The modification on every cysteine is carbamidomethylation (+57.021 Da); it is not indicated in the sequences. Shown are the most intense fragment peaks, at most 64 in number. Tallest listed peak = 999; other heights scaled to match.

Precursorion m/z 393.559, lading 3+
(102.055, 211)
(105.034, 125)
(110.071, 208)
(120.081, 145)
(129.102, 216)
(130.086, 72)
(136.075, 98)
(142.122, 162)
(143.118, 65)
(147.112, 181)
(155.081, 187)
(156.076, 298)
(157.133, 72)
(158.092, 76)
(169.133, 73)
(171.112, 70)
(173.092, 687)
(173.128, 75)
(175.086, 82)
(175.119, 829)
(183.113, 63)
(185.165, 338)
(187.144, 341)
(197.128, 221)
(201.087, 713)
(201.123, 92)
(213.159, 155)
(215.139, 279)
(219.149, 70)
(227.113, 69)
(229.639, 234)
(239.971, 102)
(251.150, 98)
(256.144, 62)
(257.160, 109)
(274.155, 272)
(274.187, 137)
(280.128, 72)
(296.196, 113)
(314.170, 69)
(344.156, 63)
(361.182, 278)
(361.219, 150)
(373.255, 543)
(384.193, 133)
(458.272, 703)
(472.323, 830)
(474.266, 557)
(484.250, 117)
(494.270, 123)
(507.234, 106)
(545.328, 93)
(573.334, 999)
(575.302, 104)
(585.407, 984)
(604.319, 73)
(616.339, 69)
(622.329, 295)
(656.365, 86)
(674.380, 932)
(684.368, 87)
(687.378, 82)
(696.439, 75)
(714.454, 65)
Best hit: HLGSVAGVPSVR
Reliability: very strong
Close rivals: n/a
PTMs: none | Chemical formula: C51H87N17O15 | Matched intensity: 22% | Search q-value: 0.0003 | Protein match: Probable nonspecific lipid-transfer protein (Rv1627c, O06144) | Residues: 232-243 | Measured neutral mass: 1177.655 Da | Order not shown by the fragments: H1-L2, G3-V5, A6-G7
Peak annotations: 175.119 (y1), 458.272 (y4), 622.329 (b7), 274.155 (b6-H2O 2+), 229.639 (y4 2+), 110.071 (imm. H), 361.219 (y3), 274.187 (y2), 494.270 (b5), 257.160 (y2-NH3), 251.150 (b2), 158.092 (y1-NH3), 604.319 (b7-H2O)
Likely also present: ITVLGER, 2+, precursor 394.24. Ions: 215.139 (b2), 361.182 (y3), 474.266 (y4), 573.334 (y5), 674.380 (y6)

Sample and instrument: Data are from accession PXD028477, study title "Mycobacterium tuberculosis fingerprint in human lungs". Species listed for the study: Homo sapiens and Mycobacterium tuberculosis H37Rv. Digest: trypsin. The peptides were measured on Q Exactive HF-X.